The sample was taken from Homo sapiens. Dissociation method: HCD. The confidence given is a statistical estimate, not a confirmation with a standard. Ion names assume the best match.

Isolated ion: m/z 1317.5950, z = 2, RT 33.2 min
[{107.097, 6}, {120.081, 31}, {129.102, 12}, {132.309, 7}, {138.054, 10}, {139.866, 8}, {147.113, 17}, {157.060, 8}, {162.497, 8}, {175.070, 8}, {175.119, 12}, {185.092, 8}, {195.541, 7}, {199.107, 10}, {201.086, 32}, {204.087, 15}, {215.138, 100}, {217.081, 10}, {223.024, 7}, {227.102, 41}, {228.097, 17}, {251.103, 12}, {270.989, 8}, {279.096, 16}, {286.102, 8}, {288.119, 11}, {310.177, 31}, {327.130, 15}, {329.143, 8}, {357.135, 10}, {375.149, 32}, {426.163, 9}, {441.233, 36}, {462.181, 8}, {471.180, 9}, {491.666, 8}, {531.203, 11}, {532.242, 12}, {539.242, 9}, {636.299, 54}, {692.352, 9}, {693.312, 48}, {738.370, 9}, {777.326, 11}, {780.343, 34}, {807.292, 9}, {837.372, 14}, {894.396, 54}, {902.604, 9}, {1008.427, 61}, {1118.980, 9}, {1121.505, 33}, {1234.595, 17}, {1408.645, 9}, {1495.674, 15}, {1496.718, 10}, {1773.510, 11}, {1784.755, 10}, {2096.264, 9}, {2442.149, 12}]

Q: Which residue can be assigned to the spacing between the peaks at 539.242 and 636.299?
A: The spacing of 97.057 matches proline (P), whose residue mass is 97.053.

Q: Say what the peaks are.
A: 120.081 is imm. F, 129.102 is y1-H2O, 147.113 is y1, 157.060 is b2-H2O, 175.070 is b2, 201.086 is internal-AE, 217.081 is internal-ES, 228.097 is b3-H2O, 251.103 is internal-DY-CO, 279.096 is internal-DY, 288.119 is internal-SAE, 310.177 is y2, 327.130 is internal-PGGD, 357.135 is b4-H2O, 375.149 is b4, 462.181 is b5, 531.203 is b6-H2O, 539.242 is y5, 636.299 is y6, 693.312 is y7, 777.326 is b8, 780.343 is y8, 837.372 is y9, 894.396 is y10, 1008.427 is y11, 1121.505 is y12, 1234.595 is y13, 1408.645 is y15, 1495.674 is y16, 2442.149 is y25-H2O

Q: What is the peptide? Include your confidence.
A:
#1 SSAESSLDFSQSSSLLNGGSGPGGDYK	0.99

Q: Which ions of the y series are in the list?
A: y1, y2, y5, y6, y7, y8, y9, y10, y11, y12, y13, y15 and y16.

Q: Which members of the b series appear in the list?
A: b2, b4, b5 and b8.

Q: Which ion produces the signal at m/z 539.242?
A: You are looking at y5 at m/z 539.242, which corresponds to the last 5 residues (GGDYK), charge 1+.

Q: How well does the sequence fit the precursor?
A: m/z (calc) = 1317.5937; error = +1.0 ppm.